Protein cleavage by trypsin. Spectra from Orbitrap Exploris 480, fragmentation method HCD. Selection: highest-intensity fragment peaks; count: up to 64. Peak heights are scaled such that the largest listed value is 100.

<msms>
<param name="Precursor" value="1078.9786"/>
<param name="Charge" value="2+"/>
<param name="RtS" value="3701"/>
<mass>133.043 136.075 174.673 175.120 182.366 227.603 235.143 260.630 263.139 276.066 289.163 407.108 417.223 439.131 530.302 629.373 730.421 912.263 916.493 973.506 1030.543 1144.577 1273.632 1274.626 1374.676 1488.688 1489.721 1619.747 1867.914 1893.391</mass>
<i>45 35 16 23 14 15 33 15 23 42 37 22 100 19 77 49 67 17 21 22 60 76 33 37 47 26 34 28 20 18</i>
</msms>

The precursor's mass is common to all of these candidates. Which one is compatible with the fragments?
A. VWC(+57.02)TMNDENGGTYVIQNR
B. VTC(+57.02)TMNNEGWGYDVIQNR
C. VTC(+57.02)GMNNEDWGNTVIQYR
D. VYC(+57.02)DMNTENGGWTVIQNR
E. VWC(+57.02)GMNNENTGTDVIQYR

D, sequence VYC(+57.02)DMNTENGGWTVIQNR.

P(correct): 0.99
Fragment annotation:
ion	m/z
imm C(cam)	133.043
imm Y	136.075
y1	175.120
a2	235.143
b2	263.139
internal-C(+57.02)D	276.066
y2	289.163
internal-C(+57.02)DM	407.108
y3	417.223
internal-YC(+57.02)D	439.131
y4	530.302
y5	629.373
y6	730.421
y7	916.493
y8	973.506
y9	1030.543
y10	1144.577
y11	1273.632
y11 isotope	1274.626
y12	1374.676
y14	1619.747